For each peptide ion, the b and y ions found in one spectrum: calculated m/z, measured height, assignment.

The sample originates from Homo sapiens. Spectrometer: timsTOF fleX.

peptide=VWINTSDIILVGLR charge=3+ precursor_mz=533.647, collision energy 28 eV
444.293 999 y4
816.389 880 b7
898.572 262 y8
929.473 928 b8
985.604 809 y9
1042.557 523 b9
1086.652 523 y10

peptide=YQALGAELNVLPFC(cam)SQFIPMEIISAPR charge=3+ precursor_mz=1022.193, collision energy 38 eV
430.241 26 y4
656.409 7 y6
824.913 28 y14++
846.436 34 b8
898.447 49 y15++
916.492 7 y8
946.974 98 y16++
960.479 100 b9
1003.516 218 y17++
1013.545 999 y9
1053.050 54 y18++
1059.547 389 b10
1110.071 35 y19++
1126.629 40 y10
1172.631 64 b11
1273.697 42 y11
1351.706 24 y24++
1387.224 20 y25++

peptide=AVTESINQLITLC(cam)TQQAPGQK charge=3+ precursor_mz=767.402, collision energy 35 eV
843.421 547 b8
850.443 999 y15++
857.448 616 y8
906.985 164 y16++
950.501 520 y17++
956.505 438 b9
1017.478 807 y9
1065.547 383 y19++
1069.589 657 b10
1130.562 301 y10
1170.636 561 b11
1231.610 301 y11

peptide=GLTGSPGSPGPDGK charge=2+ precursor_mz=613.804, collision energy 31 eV
657.320 594 y7
811.394 746 y9
898.427 999 y10
955.448 303 y11
1023.474 455 b12
1056.496 354 y12

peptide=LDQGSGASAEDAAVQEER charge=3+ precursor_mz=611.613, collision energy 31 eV
602.776 701 y11++
660.331 403 y5
802.405 456 y7
916.401 648 b10
917.432 368 y8
1031.428 999 b11
1046.475 473 y9
1102.465 683 b12

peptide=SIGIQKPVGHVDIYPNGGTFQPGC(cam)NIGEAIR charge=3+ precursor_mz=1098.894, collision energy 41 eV
894.428 999 y17++
975.960 776 y18++
1017.584 565 b10
1041.044 618 b20++
1086.536 131 y10
1105.074 973 b21++
1208.079 131 y22++

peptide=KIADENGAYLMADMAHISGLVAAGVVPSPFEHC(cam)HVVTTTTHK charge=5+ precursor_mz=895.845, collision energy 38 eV
847.409 346 y14++
866.395 413 b16++
922.937 327 b17++
939.452 999 y16++
962.458 442 b9
966.453 394 b18++
988.986 720 y17++
994.964 288 b19++
1038.520 327 y18++
1051.506 739 b20++
1067.031 509 y19++
1101.040 413 b21++
1102.549 643 y20++
1138.068 432 y21++
1200.588 547 b24++

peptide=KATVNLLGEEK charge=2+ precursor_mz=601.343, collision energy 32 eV
740.466 245 b7
901.499 72 y8
926.531 293 b9
1002.547 999 y9
1055.573 281 b10
1073.584 161 y10

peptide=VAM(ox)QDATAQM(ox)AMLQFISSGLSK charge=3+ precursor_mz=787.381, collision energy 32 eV
804.356 999 b8
838.467 640 y8
957.969 589 y18++
966.525 295 y9
1021.998 973 y19++
1079.609 397 y10

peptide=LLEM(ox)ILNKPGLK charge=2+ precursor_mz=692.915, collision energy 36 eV
769.493 214 y7
882.577 839 y8
971.559 589 b8
1029.613 999 y9
1158.655 874 y10
1271.739 589 y11